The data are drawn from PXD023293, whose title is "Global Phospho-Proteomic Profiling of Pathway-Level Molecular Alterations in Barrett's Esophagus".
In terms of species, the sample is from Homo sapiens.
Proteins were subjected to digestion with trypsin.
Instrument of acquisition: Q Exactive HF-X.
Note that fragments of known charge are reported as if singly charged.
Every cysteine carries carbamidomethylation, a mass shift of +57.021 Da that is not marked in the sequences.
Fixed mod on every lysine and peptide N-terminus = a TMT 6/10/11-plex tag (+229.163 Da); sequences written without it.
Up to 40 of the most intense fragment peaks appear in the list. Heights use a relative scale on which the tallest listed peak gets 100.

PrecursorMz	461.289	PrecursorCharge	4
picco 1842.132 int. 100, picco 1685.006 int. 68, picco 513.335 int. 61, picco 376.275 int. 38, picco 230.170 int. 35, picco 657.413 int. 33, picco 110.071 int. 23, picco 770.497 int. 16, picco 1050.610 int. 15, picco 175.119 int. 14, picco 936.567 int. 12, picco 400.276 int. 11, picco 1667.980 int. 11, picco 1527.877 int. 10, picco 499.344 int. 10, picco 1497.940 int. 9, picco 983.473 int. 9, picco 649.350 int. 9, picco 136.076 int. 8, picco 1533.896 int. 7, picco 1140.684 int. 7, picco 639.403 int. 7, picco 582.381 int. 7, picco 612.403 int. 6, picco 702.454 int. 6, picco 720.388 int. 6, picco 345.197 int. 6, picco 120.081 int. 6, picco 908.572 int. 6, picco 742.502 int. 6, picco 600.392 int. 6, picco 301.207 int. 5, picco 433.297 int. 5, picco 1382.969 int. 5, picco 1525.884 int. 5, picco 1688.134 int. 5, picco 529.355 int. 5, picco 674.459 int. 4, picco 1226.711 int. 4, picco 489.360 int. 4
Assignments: 175.12: y1, 1140.68: y7, 1497.94: y8, 345.20: b1, 702.45: b2, 936.57: b4, 1050.61: b5, 674.46: a2, 908.57: a4, 1842.13: prec, 110.07: imm(H), 120.08: imm(F), 230.17: whole tag
Proposed sequence: DKPHNIFKR (99%)
Theoretical neutral mass: 1841.1244 Da
Intensity explained: 40%
Cleavages seen: 5 of 8
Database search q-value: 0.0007
Organism: Homo sapiens
Observed mass: 1841.127 Da
Stretches of unproven order: P3-H4, I6-K8